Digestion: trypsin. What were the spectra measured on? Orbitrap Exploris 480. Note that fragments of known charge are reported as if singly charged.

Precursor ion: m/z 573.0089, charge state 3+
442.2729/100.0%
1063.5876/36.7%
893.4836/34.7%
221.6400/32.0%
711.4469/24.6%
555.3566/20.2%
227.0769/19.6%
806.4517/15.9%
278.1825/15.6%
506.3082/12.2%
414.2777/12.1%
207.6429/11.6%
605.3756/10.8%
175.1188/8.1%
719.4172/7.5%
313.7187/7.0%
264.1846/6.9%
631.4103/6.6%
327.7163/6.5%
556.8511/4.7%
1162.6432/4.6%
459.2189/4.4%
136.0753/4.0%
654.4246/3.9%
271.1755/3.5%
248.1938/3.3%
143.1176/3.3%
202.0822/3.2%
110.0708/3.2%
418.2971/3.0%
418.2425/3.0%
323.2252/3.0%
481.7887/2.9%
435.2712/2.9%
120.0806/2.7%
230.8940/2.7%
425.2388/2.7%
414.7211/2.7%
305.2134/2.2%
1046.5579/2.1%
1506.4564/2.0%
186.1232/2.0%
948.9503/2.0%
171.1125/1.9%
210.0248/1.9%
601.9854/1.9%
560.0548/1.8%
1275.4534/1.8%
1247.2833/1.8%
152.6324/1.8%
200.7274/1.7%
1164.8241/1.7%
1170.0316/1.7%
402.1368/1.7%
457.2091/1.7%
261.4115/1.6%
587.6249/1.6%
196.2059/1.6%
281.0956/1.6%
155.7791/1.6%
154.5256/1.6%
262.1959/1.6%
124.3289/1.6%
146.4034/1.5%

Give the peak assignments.
175.1188 y(1) +R; 435.2712 y(3) +FL; 506.3082 y(4) +A; 605.3756 y(5) +V; 719.4172 y(6) +N; 806.4517 y(7) +S; 893.4836 y(8) +S; 1063.5876 y(10) +GL; 442.2729 b(1) +[TMTpro]-H; 221.6400 b(1)^2; 555.3566 b(2) +L; 278.1825 b(2)^2; 654.4246 b(3) +V; 327.7163 b(3)^2; 711.4469 b(4) +G; 271.1755 y(2)-NH3; 418.2425 y(3)-NH3; 1046.5579 y(10)-NH3; 414.2777 a(1); 143.1176 internal GL-CO; 171.1125 internal GL; 202.0822 internal SN; 110.0708 immonium H; 120.0806 immonium F; 305.2134 tag ion

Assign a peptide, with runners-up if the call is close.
{"[TMTpro]-HLVGLSSNVAFLR": 0.99}

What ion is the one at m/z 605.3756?
At m/z 605.3756: y(5), corresponding to the last 5 residues (VAFLR), charge 1+.

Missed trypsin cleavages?
Missed cleavages: none.

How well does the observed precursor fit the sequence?
By calculation the m/z is 573.0075, which means an error of +2.4 ppm.

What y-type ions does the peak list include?
y1, y3, y4, y5, y6, y7, y8 and y10.